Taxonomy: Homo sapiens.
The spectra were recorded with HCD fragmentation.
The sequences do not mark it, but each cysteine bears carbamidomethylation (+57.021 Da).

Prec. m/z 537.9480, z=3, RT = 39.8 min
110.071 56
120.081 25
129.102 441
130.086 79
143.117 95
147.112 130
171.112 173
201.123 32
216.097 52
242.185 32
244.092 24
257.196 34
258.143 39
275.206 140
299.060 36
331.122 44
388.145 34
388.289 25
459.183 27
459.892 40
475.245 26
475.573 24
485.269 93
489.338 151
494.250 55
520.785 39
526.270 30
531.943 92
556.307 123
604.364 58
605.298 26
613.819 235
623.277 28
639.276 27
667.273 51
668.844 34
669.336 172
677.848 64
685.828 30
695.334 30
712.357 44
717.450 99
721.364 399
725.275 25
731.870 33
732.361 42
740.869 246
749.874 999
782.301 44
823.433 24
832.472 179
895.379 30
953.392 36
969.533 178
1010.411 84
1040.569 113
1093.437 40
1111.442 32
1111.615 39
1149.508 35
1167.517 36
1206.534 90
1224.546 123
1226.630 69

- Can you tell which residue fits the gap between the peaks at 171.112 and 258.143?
  The spacing of 87.031 matches serine (S), whose residue mass is 87.032.

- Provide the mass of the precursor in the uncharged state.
  M = (m/z − 1.00728) × 3 = 1610.822 Da.

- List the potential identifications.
  LGSQDAAHDLDTLKK (almost certain)

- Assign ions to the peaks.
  [(110.071, "imm H"), (129.102, "y1-H2O"), (130.086, "y1-NH3"), (143.117, "a2"), (147.112, "y1"), (171.112, "b2"), (216.097, "internal SQ"), (242.185, "internal LK"), (244.092, "internal QD"), (257.196, "y2-H2O"), (258.143, "b3"), (275.206, "y2"), (331.122, "internal SQD"), (388.145, "internal GSQD"), (388.289, "y3"), (485.269, "y8^2"), (489.338, "y4"), (520.785, "y9^2"), (531.943, "parent-H2O^3"), (556.307, "y10^2"), (604.364, "y5"), (613.819, "y11^2"), (668.844, "y12-H2O^2"), (669.336, "y12-NH3^2"), (677.848, "y12^2"), (712.357, "y13-H2O^2"), (717.450, "y6"), (721.364, "y13^2"), (740.869, "y14-H2O^2"), (749.874, "y14^2"), (832.472, "y7"), (895.379, "b9"), (969.533, "y8"), (1040.569, "y9"), (1111.615, "y10"), (1206.534, "b12-H2O"), (1224.546, "b12"), (1226.630, "y11")]

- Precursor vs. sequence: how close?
  Error -2.6 ppm vs. calculated m/z 537.9494.

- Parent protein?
  Dual specificity protein phosphatase 19 (DUSP19, Q8WTR2), residues 75 to 89.

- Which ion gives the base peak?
  Identity of m/z 749.874: y14^2 - the last 14 residues (GSQDAAHDLDTLKK), charge 2+.

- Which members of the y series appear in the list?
  y1, y2, y3, y4, y5, y6, y7, y8, y9, y10, y11, y12, y13 and y14.